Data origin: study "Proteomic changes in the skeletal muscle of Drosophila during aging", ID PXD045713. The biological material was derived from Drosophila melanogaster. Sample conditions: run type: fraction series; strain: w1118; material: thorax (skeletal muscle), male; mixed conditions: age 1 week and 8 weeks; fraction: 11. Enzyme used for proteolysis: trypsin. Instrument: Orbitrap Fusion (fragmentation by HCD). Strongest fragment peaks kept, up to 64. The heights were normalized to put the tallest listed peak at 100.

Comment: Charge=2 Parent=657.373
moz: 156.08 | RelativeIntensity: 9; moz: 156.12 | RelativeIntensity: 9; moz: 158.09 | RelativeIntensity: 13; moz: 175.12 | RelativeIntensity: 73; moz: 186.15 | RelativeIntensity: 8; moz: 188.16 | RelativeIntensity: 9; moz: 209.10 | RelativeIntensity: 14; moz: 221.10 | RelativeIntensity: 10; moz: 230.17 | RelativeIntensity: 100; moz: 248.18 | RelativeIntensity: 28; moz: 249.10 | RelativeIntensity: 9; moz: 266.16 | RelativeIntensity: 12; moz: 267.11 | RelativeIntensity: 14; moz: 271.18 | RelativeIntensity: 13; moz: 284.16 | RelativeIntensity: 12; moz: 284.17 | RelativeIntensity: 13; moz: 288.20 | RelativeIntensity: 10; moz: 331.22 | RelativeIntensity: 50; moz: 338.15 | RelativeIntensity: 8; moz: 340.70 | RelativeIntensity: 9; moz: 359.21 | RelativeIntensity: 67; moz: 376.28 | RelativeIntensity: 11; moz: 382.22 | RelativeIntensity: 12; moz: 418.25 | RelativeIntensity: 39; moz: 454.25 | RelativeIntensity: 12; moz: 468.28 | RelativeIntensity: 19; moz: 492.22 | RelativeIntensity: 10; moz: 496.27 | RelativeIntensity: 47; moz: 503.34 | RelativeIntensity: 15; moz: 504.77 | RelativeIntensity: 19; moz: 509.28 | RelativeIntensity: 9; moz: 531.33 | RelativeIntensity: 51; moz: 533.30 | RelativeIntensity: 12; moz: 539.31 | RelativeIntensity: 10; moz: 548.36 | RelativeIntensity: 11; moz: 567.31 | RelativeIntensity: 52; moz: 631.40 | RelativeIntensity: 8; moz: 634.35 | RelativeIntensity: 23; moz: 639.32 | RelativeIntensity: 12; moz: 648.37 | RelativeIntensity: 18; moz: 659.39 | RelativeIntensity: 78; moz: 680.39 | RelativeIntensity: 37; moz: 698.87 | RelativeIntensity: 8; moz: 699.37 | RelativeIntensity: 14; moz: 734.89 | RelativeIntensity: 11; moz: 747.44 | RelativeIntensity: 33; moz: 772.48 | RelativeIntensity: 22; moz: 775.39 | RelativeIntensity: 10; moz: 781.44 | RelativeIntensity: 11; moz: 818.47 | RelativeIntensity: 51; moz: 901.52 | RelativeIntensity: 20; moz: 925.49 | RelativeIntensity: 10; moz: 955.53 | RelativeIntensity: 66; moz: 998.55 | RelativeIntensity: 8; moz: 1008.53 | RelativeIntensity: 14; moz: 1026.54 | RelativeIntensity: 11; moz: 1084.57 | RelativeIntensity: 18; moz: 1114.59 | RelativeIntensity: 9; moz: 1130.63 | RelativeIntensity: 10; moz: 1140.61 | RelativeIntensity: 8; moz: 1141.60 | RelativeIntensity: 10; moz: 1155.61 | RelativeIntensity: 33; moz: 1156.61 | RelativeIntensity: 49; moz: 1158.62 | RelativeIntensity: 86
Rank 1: [+229.1629]-EHALTSGTIR, 99%
Chemical formula: C53[13C]4H97N16[15N]O18; Matched intensity: 53%; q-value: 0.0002; Source protein: Elongin-C (EloC, Q7JWD6); Residues: 39-48; Neutral mass: 1312.731 Da; Residues whose order the peaks leave open: S6-G7
Peak identities: 158.09 y1-NH3, 175.12 y1, 209.10 internal-HA, 230.17 tag ion, 271.18 y2-NH3, 288.20 y2, 331.22 a1, 359.21 b1, 382.22 b5-H2O²⁺, 454.25 b7-H2O²⁺, 468.28 a2, 496.27 b2, 504.77 b8-H2O²⁺, 533.30 y5, 539.31 a3, 567.31 b3, 634.35 y6, 648.37 p-H2O²⁺, 680.39 b4, 747.44 y7, 781.44 b5, 818.47 y8, 925.49 b7, 955.53 y9, 998.55 a8, 1008.53 b8-H2O, 1026.54 b8